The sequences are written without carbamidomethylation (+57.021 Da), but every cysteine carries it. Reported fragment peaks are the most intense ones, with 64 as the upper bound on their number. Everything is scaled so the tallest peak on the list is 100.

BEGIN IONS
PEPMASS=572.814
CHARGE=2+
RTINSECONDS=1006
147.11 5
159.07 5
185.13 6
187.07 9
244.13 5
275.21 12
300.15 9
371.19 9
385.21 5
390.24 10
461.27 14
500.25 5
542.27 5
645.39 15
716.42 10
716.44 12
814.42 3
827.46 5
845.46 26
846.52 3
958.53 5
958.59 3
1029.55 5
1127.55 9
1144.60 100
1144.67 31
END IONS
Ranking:
  DALEAALADKK	99%
PTMs: none | Explained intensity: 39%
Peaks accounted for: 147.11: y1, 187.07: b2, 275.21: y2, 300.15: b3, 371.19: int. ALAD, 390.24: y3, 461.27: y4, 645.39: y6, 716.42: y7, 827.46: y8-H2O, 845.46: y8, 958.53: y9

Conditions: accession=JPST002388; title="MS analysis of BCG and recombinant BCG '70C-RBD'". Experimental condition: organism: Mycobacterium bovis BCG; medium: Sauton medium; extract: SDS-PAGE gel band, in-gel trypsin digest. The digest was prepared with trypsin. Mass spectrometer: TripleTOF 5600.